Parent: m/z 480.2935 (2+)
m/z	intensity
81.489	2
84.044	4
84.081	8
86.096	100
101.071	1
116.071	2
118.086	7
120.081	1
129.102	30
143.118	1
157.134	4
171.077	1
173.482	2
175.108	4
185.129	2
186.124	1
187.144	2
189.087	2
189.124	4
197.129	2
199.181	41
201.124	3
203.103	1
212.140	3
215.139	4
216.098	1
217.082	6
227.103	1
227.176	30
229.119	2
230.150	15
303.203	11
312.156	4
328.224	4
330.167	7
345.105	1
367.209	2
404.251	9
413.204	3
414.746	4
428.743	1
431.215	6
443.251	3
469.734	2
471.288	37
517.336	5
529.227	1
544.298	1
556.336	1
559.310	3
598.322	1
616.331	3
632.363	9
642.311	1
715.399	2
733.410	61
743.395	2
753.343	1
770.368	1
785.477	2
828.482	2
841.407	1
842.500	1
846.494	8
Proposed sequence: ILTDITKGV
Est. probability: 99%
Modified residues: none | Mass error: +2.7 ppm | Source protein: Elongation factor 2 (EEF2, P13639) | Position in protein: 661-669 | Organism: Homo sapiens | Measured neutral mass: 958.572 Da | Order not fixed by the main ion series: none
Ions assigned:
y1: 118.086
y2: 175.108
y3: 303.203
y4: 404.251
y5: 517.336
y6: 632.363
y7: 733.410
y7²⁺: 367.209
y8: 846.494
b2: 227.176
b3: 328.224
b4: 443.251
b5: 556.336
b7: 785.477
b8: 842.500
y7-H2O: 715.399
y8-H2O: 828.482
y8-H2O²⁺: 414.746
a2: 199.181
prec-H2O²⁺: 471.288
internal KG: 186.124
internal LT-CO: 187.144
internal TD-CO: 189.087
internal LT-H2O: 197.129
internal DI-CO: 201.124
internal TK-H2O: 212.140
internal LT: 215.139
internal TD: 217.082
internal DI: 229.119
internal TK: 230.150
internal LTD-H2O: 312.156
internal LTD: 330.167
internal TDIT: 431.215
immonium K-NH3: 84.081
immonium L/I: 86.096

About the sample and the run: The origin of the sample is Homo sapiens. Conditions of this sample: run type: fraction series; strain: SK-N-MC expressing HLA-A*02:01; material: cells; health: Ewing sarcoma; treatment: interferon gamma; dose: 100 IU/mL; time: 24 h; extract: HLA class I peptides (bb7.2 immunoprecipitation); fraction: 4. Which protease was used? None; the peptides were measured undigested. MS instrument: Orbitrap Fusion | fragmentation: HCD.